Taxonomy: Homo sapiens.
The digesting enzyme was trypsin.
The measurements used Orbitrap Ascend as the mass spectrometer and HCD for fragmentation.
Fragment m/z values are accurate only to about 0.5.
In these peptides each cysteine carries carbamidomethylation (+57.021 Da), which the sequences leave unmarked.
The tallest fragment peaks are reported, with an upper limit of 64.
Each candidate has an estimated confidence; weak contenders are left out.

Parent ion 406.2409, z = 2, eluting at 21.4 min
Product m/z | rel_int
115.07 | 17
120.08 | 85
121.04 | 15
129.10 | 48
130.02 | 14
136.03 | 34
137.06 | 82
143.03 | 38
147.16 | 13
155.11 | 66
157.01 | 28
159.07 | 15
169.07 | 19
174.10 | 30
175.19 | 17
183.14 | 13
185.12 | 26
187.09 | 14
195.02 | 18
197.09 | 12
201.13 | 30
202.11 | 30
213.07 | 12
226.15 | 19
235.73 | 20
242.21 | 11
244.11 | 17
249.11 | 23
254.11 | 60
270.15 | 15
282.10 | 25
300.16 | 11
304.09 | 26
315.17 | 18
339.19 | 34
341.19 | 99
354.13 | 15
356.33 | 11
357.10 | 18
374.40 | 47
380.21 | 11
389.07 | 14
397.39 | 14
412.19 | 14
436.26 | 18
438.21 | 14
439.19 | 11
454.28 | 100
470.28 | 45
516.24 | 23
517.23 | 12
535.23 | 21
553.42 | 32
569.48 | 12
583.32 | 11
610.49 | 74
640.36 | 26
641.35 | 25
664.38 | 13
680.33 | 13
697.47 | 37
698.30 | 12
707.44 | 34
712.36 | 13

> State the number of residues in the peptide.
A total of 8 residues.

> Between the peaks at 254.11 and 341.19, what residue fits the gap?
The match is serine (S): gap 87.08, residue mass 87.03.

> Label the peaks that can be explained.
155.11 (y1), 254.11 (y2), 341.19 (y3), 454.28 (y4), 553.42 (y5), 610.49 (y6), 697.47 (y7), 202.11 (b2), 137.06 (y1-H2O), 436.26 (y4-H2O), 185.12 (b2-NH3), 640.36 (b7-NH3), 174.10 (a2), 397.39 (prec-H2O++), 698.30 (y7 iso1)

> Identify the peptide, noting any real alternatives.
{"NSGVISVK(+8)": 0.99}

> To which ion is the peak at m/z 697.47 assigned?
The ion y7 gives the peak at m/z 697.47; it corresponds to the last 7 residues (SGVISVK), charge 1+.

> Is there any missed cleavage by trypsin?
None were missed.

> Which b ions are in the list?
b2.

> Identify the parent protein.
Copine-3 (CPNE3, O75131), residues 263 to 270.